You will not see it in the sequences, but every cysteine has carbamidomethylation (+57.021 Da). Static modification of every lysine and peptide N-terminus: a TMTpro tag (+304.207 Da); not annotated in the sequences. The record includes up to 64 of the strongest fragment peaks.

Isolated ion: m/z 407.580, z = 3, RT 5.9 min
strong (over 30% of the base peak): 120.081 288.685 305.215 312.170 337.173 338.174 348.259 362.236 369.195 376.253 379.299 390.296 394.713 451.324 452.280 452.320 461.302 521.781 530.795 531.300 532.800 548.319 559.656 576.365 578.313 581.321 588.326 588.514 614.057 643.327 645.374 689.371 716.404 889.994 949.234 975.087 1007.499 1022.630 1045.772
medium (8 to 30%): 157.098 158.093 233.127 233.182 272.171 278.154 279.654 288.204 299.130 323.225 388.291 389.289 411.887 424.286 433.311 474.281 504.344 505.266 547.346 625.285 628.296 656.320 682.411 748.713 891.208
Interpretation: AISPYLPR
How sure: 90%
Mods: only the fixed ones
Theoretical neutral mass: 1219.7249 Da
Measured neutral mass: 1219.718 Da
Order not fixed by the main ion series: I2-S3, Y5-L6, P7-R8
Marked peaks: y1-NH3 at 158.093, y2 at 272.171, cleaved tag at 305.215, a1 at 348.259, b1 at 376.253, y4-NH3 at 531.300, y4 at 548.319, b3 at 576.365, y5 at 645.374

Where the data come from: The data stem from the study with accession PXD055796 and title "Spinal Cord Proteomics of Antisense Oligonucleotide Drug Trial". The sample comes from Homo sapiens. Sample details: run type: fraction series; material: spinal cord tissue; extract: high-pH reversed-phase peptide fraction; fraction: 06. Proteins were proteolysed with trypsin. Fragmentation was carried out by HCD, with Orbitrap Astral as the instrument.